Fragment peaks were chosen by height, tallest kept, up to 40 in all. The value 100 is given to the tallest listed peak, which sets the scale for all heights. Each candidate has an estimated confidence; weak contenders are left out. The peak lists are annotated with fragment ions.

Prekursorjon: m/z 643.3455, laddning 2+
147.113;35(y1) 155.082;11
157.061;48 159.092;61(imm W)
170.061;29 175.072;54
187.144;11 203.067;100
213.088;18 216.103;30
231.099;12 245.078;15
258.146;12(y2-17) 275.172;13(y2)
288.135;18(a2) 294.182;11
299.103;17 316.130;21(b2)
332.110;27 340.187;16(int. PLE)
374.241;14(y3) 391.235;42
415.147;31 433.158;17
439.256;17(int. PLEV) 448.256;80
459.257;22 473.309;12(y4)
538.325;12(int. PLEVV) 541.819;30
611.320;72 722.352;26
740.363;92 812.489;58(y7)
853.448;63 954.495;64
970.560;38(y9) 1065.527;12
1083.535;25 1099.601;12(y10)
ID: WEGTPLEVVQK
Probability correct: 99%
PTMs: none | Molecular formula: C59H92N14O18 | Calculated monoisotopic mass: 1284.6714 Da | Precursor error: +3.9 ppm | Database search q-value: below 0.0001 | Protein: NADH dehydrogenase [ubiquinone] 1 beta subcomplex subunit 3 (ndufb3, Q6P119) | Neutral mass: 1284.676 Da | Order not fixed by the main ion series: G3-T4, P5-E7
Likely co-fragmented peptide: SDETIEYGPFK (2+), giving b2 203.067, y2 294.182, b3 332.110, y3 391.235, b4 433.158, y4 448.256, y5 611.320, y6 740.363, y7 853.448, y8 954.495, y9 1083.535

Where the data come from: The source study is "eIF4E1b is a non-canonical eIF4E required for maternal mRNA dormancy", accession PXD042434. The origin of the sample is Danio rerio. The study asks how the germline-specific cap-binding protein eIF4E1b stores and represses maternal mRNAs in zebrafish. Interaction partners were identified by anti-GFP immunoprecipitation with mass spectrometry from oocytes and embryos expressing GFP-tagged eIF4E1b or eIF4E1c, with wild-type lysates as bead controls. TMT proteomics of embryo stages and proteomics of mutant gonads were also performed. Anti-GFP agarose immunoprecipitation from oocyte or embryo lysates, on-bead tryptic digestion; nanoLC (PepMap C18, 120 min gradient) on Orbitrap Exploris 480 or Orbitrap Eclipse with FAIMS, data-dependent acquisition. The proteins had been digested by trypsin. For these spectra the fragmentation method was HCD.